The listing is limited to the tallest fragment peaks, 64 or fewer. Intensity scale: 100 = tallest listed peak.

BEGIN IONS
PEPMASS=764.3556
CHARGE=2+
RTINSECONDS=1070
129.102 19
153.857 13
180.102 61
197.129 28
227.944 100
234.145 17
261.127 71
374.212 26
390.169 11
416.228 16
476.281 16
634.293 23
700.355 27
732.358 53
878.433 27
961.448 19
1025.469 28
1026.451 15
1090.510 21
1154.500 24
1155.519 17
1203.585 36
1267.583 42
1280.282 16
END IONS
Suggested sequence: LM[Oxidation]IEM[Oxidation]DGTENKSK [99%]
Mods: oxidation on M2 and oxidation on M5
Formula: C61H106N16O25S2
Explained intensity: 61%
Measured neutral mass: 1526.697 Da
Residues the ladder does not order: L1-M2, D6-E9, N10-K11, S12-K13
What each peak is: y2+ +SK (234.15); y4+ +NK (476.28); y8+ (878.43); y9+ +M[Oxidation] (1025.47); y10+ +E (1154.50); y11+ +I (1267.58); y11++ (634.29); b2+ +LM[Oxidation] (261.13); b3+ +I (374.21); y1-H2O+ (129.10); y10-CH4SO+ (1090.51); y11-CH4SO+ (1203.59); b2-CH4SO+ (197.13); precursor-CH4SO++ (732.36); int. M[Oxidation]IE (390.17)

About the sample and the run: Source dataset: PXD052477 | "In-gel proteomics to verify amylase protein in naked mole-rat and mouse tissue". Species listed for the study: Mus musculus and Heterocephalus glaber. Recorded for this sample: extract: in-gel tryptic digest. For digestion, trypsin was used. Spectra from Orbitrap Exploris 480, fragmentation method HCD.